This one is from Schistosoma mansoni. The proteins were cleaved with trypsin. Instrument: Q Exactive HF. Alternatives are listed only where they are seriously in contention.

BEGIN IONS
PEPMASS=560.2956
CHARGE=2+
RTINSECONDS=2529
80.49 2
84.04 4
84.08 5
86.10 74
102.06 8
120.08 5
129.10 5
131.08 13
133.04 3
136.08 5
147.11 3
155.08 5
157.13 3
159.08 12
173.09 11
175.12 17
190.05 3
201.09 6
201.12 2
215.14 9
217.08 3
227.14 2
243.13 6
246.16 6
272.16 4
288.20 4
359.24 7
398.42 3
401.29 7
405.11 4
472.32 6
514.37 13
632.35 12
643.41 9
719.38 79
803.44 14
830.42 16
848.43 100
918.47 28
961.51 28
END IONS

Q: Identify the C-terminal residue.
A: Arginine, symbol R.

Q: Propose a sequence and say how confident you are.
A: SAIESC(+57.02)LIAR
Estimated confidence: 99%

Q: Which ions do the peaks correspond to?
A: {"Imm-E-H2O": 84.04, "Imm-L/I": 86.10, "Imm-E": 102.06, "a(2)": 131.08, "Imm-C(cam)": 133.04, "b(2)": 159.08, "y(1)": 175.12, "int(IE-CO)": 215.14, "int(ES)": 217.08, "int(IE)": 243.13, "y(2)": 246.16, "b(3)": 272.16, "y(3)": 359.24, "y(4)": 472.32, "y(5)": 632.35, "y(6)": 719.38, "y(7)-H2O": 830.42, "y(7)": 848.43, "y(8)": 961.51}

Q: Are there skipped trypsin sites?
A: Missed cleavages: none.